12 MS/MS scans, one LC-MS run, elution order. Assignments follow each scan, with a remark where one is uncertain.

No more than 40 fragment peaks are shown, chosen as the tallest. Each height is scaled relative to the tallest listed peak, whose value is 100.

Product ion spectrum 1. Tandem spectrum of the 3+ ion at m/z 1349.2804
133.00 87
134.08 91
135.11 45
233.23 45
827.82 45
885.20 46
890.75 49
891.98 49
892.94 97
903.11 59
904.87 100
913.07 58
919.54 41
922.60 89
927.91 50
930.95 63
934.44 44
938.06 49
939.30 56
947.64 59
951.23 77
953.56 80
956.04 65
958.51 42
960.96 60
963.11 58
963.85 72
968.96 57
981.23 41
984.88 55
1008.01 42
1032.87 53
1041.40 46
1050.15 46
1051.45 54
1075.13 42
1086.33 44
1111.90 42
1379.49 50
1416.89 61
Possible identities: unidentified

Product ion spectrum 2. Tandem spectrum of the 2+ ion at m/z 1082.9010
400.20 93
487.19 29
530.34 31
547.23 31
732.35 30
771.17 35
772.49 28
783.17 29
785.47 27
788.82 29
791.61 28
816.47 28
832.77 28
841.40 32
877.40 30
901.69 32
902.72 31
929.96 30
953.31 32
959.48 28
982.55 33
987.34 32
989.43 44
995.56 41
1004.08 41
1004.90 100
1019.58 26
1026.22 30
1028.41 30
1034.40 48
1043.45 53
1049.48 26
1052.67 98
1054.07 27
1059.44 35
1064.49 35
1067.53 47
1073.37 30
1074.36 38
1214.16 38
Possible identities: no confident match

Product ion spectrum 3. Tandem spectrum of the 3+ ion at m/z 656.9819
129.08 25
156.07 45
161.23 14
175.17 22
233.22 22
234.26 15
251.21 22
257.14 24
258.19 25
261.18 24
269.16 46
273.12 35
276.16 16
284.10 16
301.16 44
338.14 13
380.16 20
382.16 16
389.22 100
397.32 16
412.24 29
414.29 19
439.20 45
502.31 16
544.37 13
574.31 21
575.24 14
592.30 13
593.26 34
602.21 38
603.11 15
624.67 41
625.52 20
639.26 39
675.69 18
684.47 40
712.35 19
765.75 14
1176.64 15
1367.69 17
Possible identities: {"TSLHYPESFNHPFHQK": "90%"}
Interpreted peaks:
ion	m/z
y1-18	129.08
a2	161.23
y2-18	257.14
y2-17	258.19
b3-18	284.10
y6^2	397.32
y3	412.24
b4	439.20
a5	574.31
b5	602.21
b5 M+1	603.11
y5-17	639.26
y11^2	684.47
y12^2	765.75
b10	1176.64
y11	1367.69

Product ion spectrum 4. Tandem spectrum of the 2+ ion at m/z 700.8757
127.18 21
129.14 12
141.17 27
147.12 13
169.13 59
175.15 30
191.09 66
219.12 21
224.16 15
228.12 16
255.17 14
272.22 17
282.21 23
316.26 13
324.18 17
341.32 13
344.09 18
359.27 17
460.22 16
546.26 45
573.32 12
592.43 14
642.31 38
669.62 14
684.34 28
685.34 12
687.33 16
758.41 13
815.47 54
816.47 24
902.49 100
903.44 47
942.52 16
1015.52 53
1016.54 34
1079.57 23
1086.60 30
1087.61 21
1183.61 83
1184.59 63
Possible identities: no reliable match

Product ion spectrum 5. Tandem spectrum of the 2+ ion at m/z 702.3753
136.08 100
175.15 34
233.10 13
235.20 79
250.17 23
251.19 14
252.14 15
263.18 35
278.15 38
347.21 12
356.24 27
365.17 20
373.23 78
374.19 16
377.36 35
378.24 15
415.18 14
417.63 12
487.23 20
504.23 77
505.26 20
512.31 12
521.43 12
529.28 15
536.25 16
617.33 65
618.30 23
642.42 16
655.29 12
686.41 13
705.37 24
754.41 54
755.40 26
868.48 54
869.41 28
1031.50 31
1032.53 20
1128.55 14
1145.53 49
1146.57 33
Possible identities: unknown

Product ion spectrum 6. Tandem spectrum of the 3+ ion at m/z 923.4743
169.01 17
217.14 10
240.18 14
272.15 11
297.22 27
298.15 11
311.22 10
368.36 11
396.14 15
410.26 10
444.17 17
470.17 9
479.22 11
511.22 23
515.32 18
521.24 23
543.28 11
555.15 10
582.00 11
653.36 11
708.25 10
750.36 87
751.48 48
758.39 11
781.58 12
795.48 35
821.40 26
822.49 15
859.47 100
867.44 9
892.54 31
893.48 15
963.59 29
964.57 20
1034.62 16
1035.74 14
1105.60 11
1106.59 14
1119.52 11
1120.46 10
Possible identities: unknown

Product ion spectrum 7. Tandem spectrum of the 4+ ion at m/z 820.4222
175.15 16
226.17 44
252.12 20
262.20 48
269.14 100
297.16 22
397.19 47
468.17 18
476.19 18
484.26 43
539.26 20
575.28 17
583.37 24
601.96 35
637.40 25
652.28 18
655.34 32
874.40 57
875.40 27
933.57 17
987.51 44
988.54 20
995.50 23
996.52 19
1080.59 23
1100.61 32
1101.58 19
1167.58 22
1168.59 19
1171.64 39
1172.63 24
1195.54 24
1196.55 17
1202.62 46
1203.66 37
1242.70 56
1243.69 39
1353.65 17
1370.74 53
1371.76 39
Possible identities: no peptide assigned

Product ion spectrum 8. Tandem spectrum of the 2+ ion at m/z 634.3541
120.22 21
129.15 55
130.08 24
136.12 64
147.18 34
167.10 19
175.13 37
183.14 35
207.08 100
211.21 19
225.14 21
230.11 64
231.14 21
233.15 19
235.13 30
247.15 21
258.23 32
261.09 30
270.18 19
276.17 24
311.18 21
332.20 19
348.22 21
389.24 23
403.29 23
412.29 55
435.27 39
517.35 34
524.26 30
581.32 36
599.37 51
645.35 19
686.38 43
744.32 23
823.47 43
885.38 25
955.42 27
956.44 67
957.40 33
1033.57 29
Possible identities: none found

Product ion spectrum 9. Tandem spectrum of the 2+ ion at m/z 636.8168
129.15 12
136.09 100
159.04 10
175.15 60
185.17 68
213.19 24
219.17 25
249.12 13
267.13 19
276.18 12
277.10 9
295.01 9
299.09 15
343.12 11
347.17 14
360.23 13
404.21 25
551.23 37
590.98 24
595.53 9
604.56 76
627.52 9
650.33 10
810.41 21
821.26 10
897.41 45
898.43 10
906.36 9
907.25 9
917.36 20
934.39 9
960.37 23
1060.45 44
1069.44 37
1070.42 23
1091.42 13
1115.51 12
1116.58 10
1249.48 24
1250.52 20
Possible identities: {"VLYSC[Carbamidomethyl]VFGAEK": "99%"}
Interpreted peaks:
ion	m/z
y1-18	129.15
imm(Y)	136.09
a2	185.17
b2	213.19
y5-18^2	267.13
y2	276.18
y3	347.17
y4	404.21
y5	551.23
y6	650.33
y7	810.41
y8	897.41
y8 M+1	898.43
y9	1060.45

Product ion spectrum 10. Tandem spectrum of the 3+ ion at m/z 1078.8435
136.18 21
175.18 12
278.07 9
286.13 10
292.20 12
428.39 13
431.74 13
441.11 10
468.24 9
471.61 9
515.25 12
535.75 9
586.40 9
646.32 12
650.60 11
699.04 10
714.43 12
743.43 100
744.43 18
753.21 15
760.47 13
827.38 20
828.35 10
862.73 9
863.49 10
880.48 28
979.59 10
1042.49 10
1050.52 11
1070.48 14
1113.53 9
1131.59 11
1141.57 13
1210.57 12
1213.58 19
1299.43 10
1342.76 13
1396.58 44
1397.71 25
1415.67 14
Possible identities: {"ERPISMINEASNYNVTSDYAVHPMSPVGR": "99%"}
Interpreted peaks:
ion	m/z
imm(Y)	136.18
y1	175.18
b2	286.13
b5^2	292.20
y4	428.39
y5	515.25
b9^2	535.75
y6	646.32
y19^3	699.04
b6	714.43
y7	743.43
y7 M+1	744.43
b7	827.38
b7 M+1	828.35
y8	880.48
y9	979.59
a9	1042.49
y10	1050.52
b9	1070.48
a10	1113.53
b10	1141.57
b11-18	1210.57
y11	1213.58
b12	1342.76
y13	1415.67

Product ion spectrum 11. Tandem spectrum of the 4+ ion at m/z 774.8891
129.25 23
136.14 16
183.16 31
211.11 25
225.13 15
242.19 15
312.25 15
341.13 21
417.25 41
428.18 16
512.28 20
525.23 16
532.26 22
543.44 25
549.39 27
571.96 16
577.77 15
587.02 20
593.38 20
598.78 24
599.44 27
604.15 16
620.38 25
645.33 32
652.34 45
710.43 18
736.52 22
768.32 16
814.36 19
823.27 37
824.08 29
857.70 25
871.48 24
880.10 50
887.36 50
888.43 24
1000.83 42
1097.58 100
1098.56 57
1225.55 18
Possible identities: {"SSHSNQTNHKPSPDQIIQPLLELDQNR": "90%"}
Interpreted peaks:
ion	m/z
b3 or b6-18^2	312.25
y3	417.25
y4	532.26
y9^2 or b15^3	549.39
b16^3	587.02
y5	645.33
b15-18^2	814.36
b15^2	823.27
b16^2	880.10
y7	887.36
y7 M+1	888.43
b18^2	1000.83
y9	1097.58
y9 M+1	1098.56
y10	1225.55

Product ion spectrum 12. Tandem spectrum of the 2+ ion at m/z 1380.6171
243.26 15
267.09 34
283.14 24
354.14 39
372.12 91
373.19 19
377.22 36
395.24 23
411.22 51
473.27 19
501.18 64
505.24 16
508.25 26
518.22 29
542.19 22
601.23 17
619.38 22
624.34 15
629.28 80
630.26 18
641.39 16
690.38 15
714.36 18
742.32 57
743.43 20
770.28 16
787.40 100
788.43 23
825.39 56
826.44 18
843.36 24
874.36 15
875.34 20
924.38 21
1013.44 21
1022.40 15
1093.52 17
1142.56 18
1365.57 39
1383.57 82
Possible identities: none found

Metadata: Sample species: Homo sapiens. Sample details: run type: fraction series; strain: HCCLM3; material: cultured cells; health: hepatocellular carcinoma; medium: DMEM with 10% fetal bovine serum; extract: whole-cell lysate tryptic peptides, high-pH reversed-phase fractionated; fraction: 5. The digestion used trypsin. Spectra were acquired by HCD fragmentation; the instrument was Q Exactive HF. Fragments were measured at unit resolution, so match them within 0.5 m/z.